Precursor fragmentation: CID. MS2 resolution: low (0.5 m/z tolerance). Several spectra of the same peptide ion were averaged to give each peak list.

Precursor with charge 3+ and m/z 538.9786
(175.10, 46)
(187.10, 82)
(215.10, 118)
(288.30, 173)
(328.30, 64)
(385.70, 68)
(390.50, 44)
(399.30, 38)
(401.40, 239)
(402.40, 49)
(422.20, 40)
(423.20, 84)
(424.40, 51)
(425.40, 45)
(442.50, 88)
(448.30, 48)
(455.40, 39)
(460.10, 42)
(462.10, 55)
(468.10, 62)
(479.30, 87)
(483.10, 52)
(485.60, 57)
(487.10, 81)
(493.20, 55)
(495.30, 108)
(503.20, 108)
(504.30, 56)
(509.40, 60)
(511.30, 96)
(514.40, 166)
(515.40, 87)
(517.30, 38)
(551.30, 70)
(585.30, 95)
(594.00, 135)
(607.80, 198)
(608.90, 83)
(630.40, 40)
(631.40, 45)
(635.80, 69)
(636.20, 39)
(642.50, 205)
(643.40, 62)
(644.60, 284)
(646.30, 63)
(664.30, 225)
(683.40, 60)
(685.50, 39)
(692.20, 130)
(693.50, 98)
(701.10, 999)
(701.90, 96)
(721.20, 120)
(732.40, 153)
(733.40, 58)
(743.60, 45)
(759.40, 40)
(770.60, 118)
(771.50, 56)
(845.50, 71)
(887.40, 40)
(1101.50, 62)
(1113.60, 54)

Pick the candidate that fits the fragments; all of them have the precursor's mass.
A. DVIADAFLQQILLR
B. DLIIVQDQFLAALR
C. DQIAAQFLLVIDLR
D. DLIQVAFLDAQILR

Choice A (DVIADAFLQQILLR).

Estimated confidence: 99%
Peak assignments: 175.10: y1, 187.10: a2, 215.10: b2, 288.30: y2, 328.30: b3, 399.30: b4, 401.40: y3, 402.40: y3 isotope, 423.20: b8++, 442.50: y7++, 514.40: y4, 585.30: b6, 607.80: b11++, 642.50: y5, 643.40: y5 isotope, 644.60: y11++, 664.30: b12++, 692.20: y12-H2O++, 701.10: y12++, 721.20: b13++, 732.40: b7, 733.40: b7 isotope, 770.60: y6, 771.50: y6 isotope, 845.50: b8, 1101.50: b10